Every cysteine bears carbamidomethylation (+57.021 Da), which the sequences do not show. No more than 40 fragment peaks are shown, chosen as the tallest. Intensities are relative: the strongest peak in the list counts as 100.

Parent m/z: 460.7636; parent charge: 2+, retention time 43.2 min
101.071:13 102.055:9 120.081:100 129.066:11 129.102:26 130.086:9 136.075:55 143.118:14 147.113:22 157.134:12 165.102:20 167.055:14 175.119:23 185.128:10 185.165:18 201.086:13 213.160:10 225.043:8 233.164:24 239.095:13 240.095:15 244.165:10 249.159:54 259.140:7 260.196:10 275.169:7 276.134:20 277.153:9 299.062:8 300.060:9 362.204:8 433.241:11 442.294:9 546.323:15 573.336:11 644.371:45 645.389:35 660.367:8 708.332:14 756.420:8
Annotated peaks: {"F immonium": 120.081, "y7": 645.389, "y1-18": 129.102, "y1": 147.113, "b2": 276.134, "y6": 546.323, "Q immonium": 101.071, "y5": 433.241, "y1-17": 130.086, "y4": 362.204, "y8-17": 756.420}
Candidates, best first:
  FQVLAGGTK | 0.99
Mass error: -0.1 ppm
Bond coverage: 5 of 8

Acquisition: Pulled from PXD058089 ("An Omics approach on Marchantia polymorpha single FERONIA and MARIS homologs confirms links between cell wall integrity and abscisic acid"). Sample: Marchantia polymorpha. Conditions of this sample: run type: fraction series; material: thallus with rhizoids; pooled conditions: Tak-1, Tak-2, Mpfer-1, Mpmri-1; extract: strong cation exchange fractionation; fraction: SCX fraction 7. Enzymatic digestion was performed using trypsin. Mass spectrometer: Q Exactive Plus. Fragmentation method: HCD.